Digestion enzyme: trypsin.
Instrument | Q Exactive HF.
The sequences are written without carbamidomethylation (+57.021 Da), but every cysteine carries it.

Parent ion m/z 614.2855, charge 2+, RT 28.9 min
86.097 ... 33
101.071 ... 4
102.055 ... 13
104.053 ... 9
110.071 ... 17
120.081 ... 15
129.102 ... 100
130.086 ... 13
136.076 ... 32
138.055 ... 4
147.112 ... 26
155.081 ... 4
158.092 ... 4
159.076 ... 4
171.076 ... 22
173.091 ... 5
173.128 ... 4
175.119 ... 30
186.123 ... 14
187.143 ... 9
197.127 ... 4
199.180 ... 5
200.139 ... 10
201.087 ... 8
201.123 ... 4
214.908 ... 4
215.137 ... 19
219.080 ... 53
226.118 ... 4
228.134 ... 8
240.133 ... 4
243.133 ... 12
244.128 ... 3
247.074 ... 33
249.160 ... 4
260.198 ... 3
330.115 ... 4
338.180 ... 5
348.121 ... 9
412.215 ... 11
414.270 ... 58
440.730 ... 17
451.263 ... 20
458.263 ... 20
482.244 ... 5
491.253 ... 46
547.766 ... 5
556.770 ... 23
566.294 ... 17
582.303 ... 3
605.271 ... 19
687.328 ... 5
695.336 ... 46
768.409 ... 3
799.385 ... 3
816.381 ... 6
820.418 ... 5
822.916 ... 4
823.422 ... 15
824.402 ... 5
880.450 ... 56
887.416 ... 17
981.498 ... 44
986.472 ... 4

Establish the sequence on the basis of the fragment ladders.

Precursor record: m/z 614.2855 | charge 2+ | neutral mass 1226.556 Da.

From a start of water plus a proton (19.018), the y ions read from the C-terminal end:
y1 175.119: +156.101 = R
y2 338.180: +163.061 = Y
y3 451.263: +113.083 = L/I
y4 566.294: +115.031 = D
y5 695.336: +129.042 = E
y6 823.422: +128.086 = K
y7 880.450: +57.028 = G
y8 981.498: +101.048 = T
Last y ion to MH+: 246.07 = perhaps D + M (order unknown)

b fragments, read from the N-terminus, starting with one proton (1.007):
b2 247.074: +246.067 = perhaps D + M (order unknown)
b3 348.121: +101.047 = T

These singly charged ions give only part of the sequence: [246.067]TGKEDLYR. Read L as L or I.

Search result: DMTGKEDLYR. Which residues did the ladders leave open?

246.067 Da is DM, whose residues add up to 246.067.
The peptide's calculated mass is 1226.560 Da.

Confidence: near certain
Fragment ions: 86.10 is Imm-L/I, 102.06 is Imm-E, 104.05 is Imm-M, 136.08 is Imm-Y, 158.09 is y1-NH3, 159.08 is internal-TG, 175.12 is y1, 186.12 is internal-GK, 219.08 is a2, 247.07 is b2, 330.12 is b3-H2O, 338.18 is y2, 348.12 is b3, 412.22 is y6++, 440.73 is y7++, 451.26 is y3, 482.24 is y8-H2O++, 491.25 is y8++, 547.77 is y9-H2O++, 556.77 is y9++, 566.29 is y4, 605.27 is parent-H2O++, 695.34 is y5, 823.42 is y6, 880.45 is y7, 981.50 is y8